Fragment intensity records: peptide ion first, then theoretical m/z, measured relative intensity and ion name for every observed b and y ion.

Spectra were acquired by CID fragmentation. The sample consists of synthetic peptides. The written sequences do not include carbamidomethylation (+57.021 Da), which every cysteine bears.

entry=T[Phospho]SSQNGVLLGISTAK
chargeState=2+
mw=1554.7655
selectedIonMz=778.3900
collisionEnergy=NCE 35
|MZ|Abundance|annotation|
|:---|:---|:---|
|269.053|5.0|b2|
|319.198|13.0|y3|
|345.213|3.0|y7++|
|356.085|2.0|b3|
|406.230|60.0|y4|
|451.289|4.0|y9++|
|479.800|2.0|y10++|
|484.144|7.0|b4|
|519.314|20.0|y5|
|536.822|3.0|y11++|
|576.335|100.0|y6|
|598.187|15.0|b5|
|600.851|20.0|y12++|
|644.367|18.0|y13++|
|655.208|6.0|b6|
|687.883|14.0|y14++|
|689.419|65.0|y7|
|754.277|28.0|b7|
|802.503|72.0|y8|
|867.361|9.0|b8|
|901.572|17.0|y9|
|958.593|30.0|y10|
|980.445|13.0|b9|
|1037.466|6.0|b10|
|1072.636|24.0|y11|
|1150.550|26.0|b11|
|1200.695|10.0|y12|
|1237.582|4.0|b12|
|1287.727|2.0|y13|
|1409.667|8.0|b14|

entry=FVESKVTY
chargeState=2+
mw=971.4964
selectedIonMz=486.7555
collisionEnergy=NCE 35
|MZ|Abundance|annotation|
|:---|:---|:---|
|182.081|8.0|y1|
|247.144|34.0|b2|
|283.129|6.0|y2|
|376.187|6.0|b3|
|382.197|2.0|y3|
|396.219|3.0|b7++|
|413.221|1.0|y7++|
|463.219|3.0|b4|
|510.292|3.0|y4|
|591.314|2.0|b5|
|597.324|15.0|y5|
|690.382|6.0|b6|
|726.367|100.0|y6|
|791.430|16.0|b7|
|825.435|3.0|y7|

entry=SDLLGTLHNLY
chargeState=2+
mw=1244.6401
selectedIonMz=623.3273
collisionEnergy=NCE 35
|MZ|Abundance|annotation|
|:---|:---|:---|
|182.081|11.0|y1|
|203.066|2.0|b2|
|295.165|9.0|y2|
|316.150|49.0|b3|
|409.208|3.0|y3|
|429.234|33.0|b4|
|465.756|3.0|y8++|
|476.248|41.0|b9++|
|486.256|6.0|b5|
|522.298|23.0|y9++|
|532.790|95.0|b10++|
|546.267|16.0|y4|
|579.811|3.0|y10++|
|587.304|14.0|b6|
|659.351|16.0|y5|
|700.388|4.0|b7|
|760.399|17.0|y6|
|817.420|100.0|y7|
|837.446|8.0|b8|
|930.504|23.0|y8|
|951.489|25.0|b9|
|1043.588|4.0|y9|
|1064.573|76.0|b10|

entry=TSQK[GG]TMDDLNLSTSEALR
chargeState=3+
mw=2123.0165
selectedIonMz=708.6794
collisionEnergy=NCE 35
|MZ|Abundance|annotation|
|:---|:---|:---|
|244.645|1.0|y4++|
|288.203|5.0|y2|
|338.685|1.0|y6++|
|359.240|8.0|y3|
|438.743|2.0|y8++|
|488.283|16.0|y4|
|495.764|5.0|y9++|
|511.216|3.0|b8++|
|552.306|3.0|y10++|
|559.283|13.0|b4|
|567.758|13.0|b9++|
|575.315|31.0|y5|
|609.820|13.0|y11++|
|624.780|17.0|b10++|
|660.331|7.0|b5|
|667.333|18.0|y12++|
|676.362|46.0|y6|
|681.322|59.0|b11++|
|724.838|13.0|b12++|
|732.854|3.0|y13++|
|763.394|100.0|y7|
|775.362|8.0|b13++|
|783.377|12.0|y14++|
|791.372|6.0|b6|
|818.878|8.0|b14++|
|876.479|25.0|y8|
|883.399|9.0|b15++|
|904.446|22.0|y15++|
|906.399|4.0|b7|
|918.918|8.0|b16++|
|968.476|11.0|y16++|
|975.460|13.0|b17++|
|990.521|16.0|y9|
|1011.992|2.0|y17++|
|1021.425|5.0|b8|
|1134.510|8.0|b9|
|1248.552|4.0|b10|
|1361.637|1.0|b11|

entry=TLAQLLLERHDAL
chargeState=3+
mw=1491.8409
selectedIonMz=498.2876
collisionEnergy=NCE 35
|MZ|Abundance|annotation|
|:---|:---|:---|
|215.139|5.0|b2|
|455.225|1.0|y4|
|540.314|2.0|y9++|
|604.343|3.0|y10++|
|639.862|1.0|y11++|
|640.403|100.0|b6|
|681.380|5.0|b12++|
|696.404|4.0|y12++|

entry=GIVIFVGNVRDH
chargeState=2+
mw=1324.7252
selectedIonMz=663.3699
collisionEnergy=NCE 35
|MZ|Abundance|annotation|
|:---|:---|:---|
|270.181|22.0|b3|
|271.104|7.0|y2|
|349.172|2.0|y6++|
|383.265|12.0|b4|
|398.707|2.0|y7++|
|427.205|14.0|y3|
|472.241|13.0|y8++|
|526.273|11.0|y4|
|528.783|46.0|y9++|
|530.334|27.0|b5|
|578.317|38.0|y10++|
|585.835|8.0|b11++|
|629.402|25.0|b6|
|634.859|26.0|y11++|
|640.316|36.0|y5|
|686.424|5.0|b7|
|697.338|100.0|y6|
|796.406|59.0|y7|
|800.466|4.0|b8|
|899.535|7.0|b9|
|943.474|77.0|y8|
|1055.636|8.0|b10|
|1056.558|21.0|y9|
|1155.627|3.0|y10|
|1170.663|15.0|b11|

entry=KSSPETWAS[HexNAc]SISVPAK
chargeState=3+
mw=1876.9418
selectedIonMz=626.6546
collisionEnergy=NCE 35
|MZ|Abundance|annotation|
|:---|:---|:---|
|200.613|6.0|b4++|
|216.134|3.0|b2|
|218.150|3.0|y2|
|251.155|3.0|y5++|
|303.166|2.0|b3|
|307.697|2.0|y6++|
|315.203|52.0|y3|
|315.658|8.0|b6++|
|400.219|7.0|b4|
|408.698|7.0|b7++|
|414.271|32.0|y4|
|444.217|33.0|b8++|
|496.269|15.0|y8++|
|501.303|75.0|y5|
|529.262|12.0|b5|
|531.787|21.0|y9++|
|589.272|14.0|b9++|
|614.387|100.0|y6|
|632.788|7.0|b10++|
|675.351|15.0|y11++|
|689.330|31.0|b11++|
|701.419|24.0|y7|
|732.846|20.0|b12++|
|739.872|12.0|y12++|
|782.380|8.0|b13++|
|788.399|19.0|y13++|
|816.389|25.0|b7|
|830.907|12.0|b14++|
|831.915|6.0|y14++|
|866.425|11.0|b15++|
|875.431|16.0|y15++|
|887.426|10.0|b8|
|991.531|10.0|y8|
|1062.568|2.0|y9|
|1264.569|1.0|b10|

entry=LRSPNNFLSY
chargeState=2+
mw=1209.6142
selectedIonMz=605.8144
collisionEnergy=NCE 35
|MZ|Abundance|annotation|
|:---|:---|:---|
|182.081|12.0|y1|
|269.113|51.0|y2|
|270.192|14.0|b2|
|357.224|4.0|b3|
|382.197|9.0|y3|
|415.219|5.0|b7++|
|454.277|6.0|b4|
|471.761|23.0|b8++|
|515.277|100.0|b9++|
|529.266|9.0|y4|
|549.272|7.0|y9++|
|568.320|7.0|b5|
|643.309|2.0|y5|
|682.363|17.0|b6|
|829.432|29.0|b7|
|854.404|3.0|y7|
|941.436|16.0|y8|
|942.516|99.0|b8|
|1029.548|28.0|b9|

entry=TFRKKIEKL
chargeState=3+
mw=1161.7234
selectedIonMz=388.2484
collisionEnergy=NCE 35
|MZ|Abundance|annotation|
|:---|:---|:---|
|132.102|8.0|y1|
|249.123|3.0|b2|
|251.665|1.0|y4++|
|260.197|9.0|y2|
|267.163|4.0|b4++|
|315.713|19.0|y5++|
|331.211|52.0|b5++|
|379.760|4.0|y6++|
|405.224|3.0|b3|
|452.274|24.0|b7++|
|457.811|18.0|y7++|
|502.324|22.0|y4|
|516.322|100.0|b8++|
|531.345|15.0|y8++|
|533.319|27.0|b4|
|630.419|4.0|y5|
|661.414|4.0|b5|
|774.498|3.0|b6|
|903.541|6.0|b7|